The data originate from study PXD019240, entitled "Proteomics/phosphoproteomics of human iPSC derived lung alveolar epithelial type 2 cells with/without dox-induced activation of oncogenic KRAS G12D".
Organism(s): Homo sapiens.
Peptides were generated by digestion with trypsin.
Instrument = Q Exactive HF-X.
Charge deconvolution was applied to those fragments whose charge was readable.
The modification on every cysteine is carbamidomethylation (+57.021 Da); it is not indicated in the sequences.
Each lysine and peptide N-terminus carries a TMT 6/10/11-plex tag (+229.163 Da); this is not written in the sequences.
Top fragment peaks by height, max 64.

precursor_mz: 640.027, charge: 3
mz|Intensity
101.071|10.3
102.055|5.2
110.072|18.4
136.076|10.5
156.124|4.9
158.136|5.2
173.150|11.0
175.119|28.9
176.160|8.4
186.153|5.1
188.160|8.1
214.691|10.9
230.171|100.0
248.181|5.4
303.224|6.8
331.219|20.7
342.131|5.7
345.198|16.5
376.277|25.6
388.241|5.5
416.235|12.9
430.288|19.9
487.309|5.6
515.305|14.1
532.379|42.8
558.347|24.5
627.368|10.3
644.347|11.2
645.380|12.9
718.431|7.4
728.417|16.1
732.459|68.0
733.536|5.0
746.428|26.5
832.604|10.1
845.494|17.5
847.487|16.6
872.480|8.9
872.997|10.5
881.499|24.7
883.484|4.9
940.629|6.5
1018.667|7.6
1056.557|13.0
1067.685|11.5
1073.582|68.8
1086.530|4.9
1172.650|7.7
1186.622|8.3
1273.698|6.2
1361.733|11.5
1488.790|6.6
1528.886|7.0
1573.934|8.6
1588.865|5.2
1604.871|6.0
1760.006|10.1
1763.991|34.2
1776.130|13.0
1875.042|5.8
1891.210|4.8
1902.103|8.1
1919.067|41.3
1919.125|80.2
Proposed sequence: TVQSTVPEDAEKR (high, 99%)
Elemental formula: C76[13C]8H142N20[15N]2O28; Calculated monoisotopic mass: 1917.0573 Da; Intensity explained: 53%; Bonds covered: 10 of 12; Protein match: Dedicator of cytokinesis protein 11 (DOCK11, Q5JSL3); Residues: 83-95; Residues the ladder does not order: P7-E8, A10-E11
Fragment matches: 101.071: immonium Q | 102.055: immonium E | 175.119: y1 | 230.171: cleaved tag | 303.224: a1 | 331.219: b1 | 342.131: int. PED | 430.288: b2 | 487.309: int. EK | 532.379: y2 | 558.347: b3 | 627.368: b4-H2O | 645.380: b4 | 718.431: a5 | 728.417: b5-H2O | 732.459: y4 | 746.428: b5 | 845.494: b6 | 847.487: y5 | 872.480: b12(2+) | 1056.557: y7-NH3 | 1073.582: y7 | 1172.650: y8 | 1186.622: b9 | 1273.698: y9 | 1488.790: y11